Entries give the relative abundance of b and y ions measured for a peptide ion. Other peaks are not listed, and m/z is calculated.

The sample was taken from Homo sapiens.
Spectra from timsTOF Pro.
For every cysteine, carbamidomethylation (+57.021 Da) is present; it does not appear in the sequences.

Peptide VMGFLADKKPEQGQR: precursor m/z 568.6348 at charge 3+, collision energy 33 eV
<pre>
288.1376=14% b3;
303.1775=30% y2;
357.6801=28% y6^2;
360.1990=2% y3;
421.7276=28% y7^2;
485.7751=29% y8^2;
488.2576=21% y4;
543.2885=29% y9^2;
578.8071=91% y10^2;
617.3002=13% y5;
635.3491=28% y11^2;
708.8834=20% y12^2;
714.3529=100% y6;
737.3940=59% y13^2;
765.3927=16% b14^2;
802.9143=28% y14^2;
842.4479=29% y7;
970.5428=23% y8;
1085.5698=20% y9;
1156.6069=8% y10;
1269.6909=19% y11
</pre>

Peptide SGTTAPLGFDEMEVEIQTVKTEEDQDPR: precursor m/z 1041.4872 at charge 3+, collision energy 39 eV
<pre>
272.1717=70% y2;
418.1932=43% b5;
515.2460=7% b6;
515.2573=28% y4;
628.3301=58% b7;
659.3177=39% y11^2;
685.3516=16% b8;
832.4199=6% b9;
1117.5120=62% y9;
1146.0209=65% y19^2;
1248.0658=56% y21^2;
1304.6078=100% y22^2;
1353.1342=33% y23^2
</pre>

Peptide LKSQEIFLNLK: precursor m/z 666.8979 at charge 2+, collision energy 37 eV
<pre>
329.2183=98% b3;
374.2398=81% y3;
487.3239=12% y4;
634.3923=33% y5;
699.4036=53% b6;
747.4763=54% y6;
846.4720=43% b7;
876.5189=100% y7;
1004.5775=66% y8;
1073.5990=10% b9;
1091.6095=79% y9;
1219.7045=78% y10
</pre>

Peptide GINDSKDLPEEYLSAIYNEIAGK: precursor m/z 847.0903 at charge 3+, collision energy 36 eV
<pre>
400.1827=32% b4;
454.2478=52% y8^2;
517.2980=23% y5;
533.2824=35% y10^2;
599.7830=100% b11^2;
615.3097=36% b6;
631.3409=43% y6;
671.3561=54% y12^2;
681.3146=51% b12^2;
730.3366=33% b7;
737.8566=52% b13^2;
781.3727=38% b14^2;
794.4043=59% y7;
816.8912=57% b15^2;
843.4207=42% b8;
848.9250=48% y15^2;
873.4332=54% b16^2;
907.4883=31% y8;
962.9806=6% y17^2;
978.5255=9% y9;
1065.5575=36% y10;
1069.5160=27% b10;
1070.5441=62% y19^2;
1178.6416=23% y11;
1185.0790=49% y21^2;
1198.5586=10% b11;
1361.6219=19% b12
</pre>

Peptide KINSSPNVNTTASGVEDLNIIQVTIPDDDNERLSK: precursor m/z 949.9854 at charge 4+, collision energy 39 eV
<pre>
371.1981=69% b7^2;
528.2776=54% b10^2;
530.2933=68% b5;
578.8015=58% b11^2;
594.7782=29% y10^2;
657.8361=100% b13^2;
751.3783=49% y13^2;
815.4076=63% y14^2;
840.4574=30% b8;
871.9496=35% y15^2;
954.5003=27% b9;
985.5131=40% y17^2;
1099.5686=27% y19^2;
1164.0898=29% y20^2;
1188.5491=42% y10;
1213.6241=29% y21^2;
1227.6328=30% b12;
1242.1349=40% y22^2;
1285.6509=32% y23^2;
1321.1694=33% y24^2;
1353.7191=20% b26^2;
1371.6863=16% b14;
1629.8079=30% y14
</pre>

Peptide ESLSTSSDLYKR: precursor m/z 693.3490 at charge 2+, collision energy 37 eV
<pre>
303.2139=53% y2;
330.1660=44% b3;
417.1980=47% b4;
466.2773=39% y3;
579.3613=100% y4;
694.3882=61% y5;
781.4203=47% y6;
868.4523=79% y7;
969.5000=30% y8;
1056.5320=52% y9;
1169.6161=16% y10
</pre>

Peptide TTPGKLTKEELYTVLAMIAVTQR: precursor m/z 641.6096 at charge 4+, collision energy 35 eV
<pre>
344.2110=39% y6^2;
404.2252=16% y3;
503.2936=77% y4;
543.2955=66% b10^2;
574.3307=29% y5;
687.4148=100% y6;
804.4449=38% y14^2;
818.4553=32% y7;
837.9693=36% b15^2;
873.4879=15% b16^2;
889.4924=31% y8;
939.0081=56% b17^2;
1085.5837=34% b10
</pre>

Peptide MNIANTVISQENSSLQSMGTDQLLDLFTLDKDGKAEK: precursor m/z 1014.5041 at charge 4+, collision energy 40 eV
<pre>
246.0907=48% b2;
359.1747=100% b3;
430.2119=18% b4;
544.2548=18% b5;
626.3326=46% y11^2;
645.3025=38% b6;
647.3359=39% y6;
744.3709=42% b7;
775.4308=46% y7;
857.4550=48% b8;
917.5015=36% y16^2;
944.4870=44% b9;
975.0150=61% y17^2;
1025.5388=35% y18^2;
1054.0496=84% y19^2;
1072.5455=35% b10;
1104.5895=59% y10;
1119.5697=32% y20^2;
1163.0858=39% y21^2;
1201.5881=12% b11;
1227.1151=30% y22^2;
1327.1731=56% y24^2
</pre>

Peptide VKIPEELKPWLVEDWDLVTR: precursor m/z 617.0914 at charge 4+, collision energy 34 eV
<pre>
228.1707=50% b2;
276.1666=64% y2;
341.2547=22% b3;
375.2350=62% y3;
488.3191=65% y4;
603.3461=100% y5;
610.8555=39% b10^2;
667.3976=47% b11^2;
696.3926=21% b6;
789.4254=58% y6;
809.4767=4% b7;
904.4523=13% y7;
937.5717=40% b8;
1033.4949=40% y8
</pre>

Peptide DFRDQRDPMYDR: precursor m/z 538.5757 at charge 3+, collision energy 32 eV
<pre>
419.2037=74% b3;
453.2092=93% y3;
467.2123=85% b7^2;
534.2307=76% b4;
540.7482=63% y8^2;
581.2589=71% b9^2;
584.2497=26% y4;
598.2617=100% y9^2;
681.3025=51% y5;
796.3294=8% y6
</pre>

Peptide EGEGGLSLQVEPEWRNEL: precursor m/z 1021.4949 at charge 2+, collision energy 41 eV
<pre>
531.2885=34% y4;
543.2409=43% b6;
743.3570=30% b8;
943.4632=46% y7;
970.4840=28% b10;
1072.5059=100% y8;
1099.5266=42% b11;
1171.5742=28% y9;
1299.6328=22% y10;
1412.7168=43% y11
</pre>

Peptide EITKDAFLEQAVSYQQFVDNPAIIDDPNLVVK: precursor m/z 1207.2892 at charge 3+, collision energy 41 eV
<pre>
345.2496=61% y3;
587.3035=59% b5;
647.3743=73% y12^2;
669.4294=100% y6;
899.4833=48% y8;
926.4598=53% b16^2;
999.9940=57% b17^2;
1012.5673=55% y9;
1107.0416=70% b19^2;
1138.0839=40% y20^2;
1175.5942=12% b10;
1345.6998=36% b12
</pre>

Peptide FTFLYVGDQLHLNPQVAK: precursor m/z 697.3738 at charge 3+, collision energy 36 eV
<pre>
249.1234=59% b2;
317.2183=69% y3;
396.1918=100% b3;
509.2758=42% b4;
542.3297=57% y5;
631.8462=54% y11^2;
656.3726=38% y6;
660.3569=66% y12^2;
672.3392=42% b5;
709.8912=99% y13^2;
769.4567=41% y7;
791.4229=52% y14^2;
847.9648=70% y15^2;
906.5156=56% y8;
921.4991=71% y16^2;
972.0229=61% y17^2;
972.5043=77% b17^2;
1019.5997=39% y9
</pre>

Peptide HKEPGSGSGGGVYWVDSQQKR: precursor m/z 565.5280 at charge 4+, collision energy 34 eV
<pre>
318.6586=100% b6^2;
381.1987=79% y6^2;
395.2037=63% b3;
559.3311=14% y4;
636.3100=32% b6;
646.3631=38% y5;
740.3706=46% y13^2;
761.3900=99% y6;
807.3708=34% b16^2;
860.4584=64% y7;
951.4279=22% b11;
1046.5377=24% y8;
1050.4963=42% b12
</pre>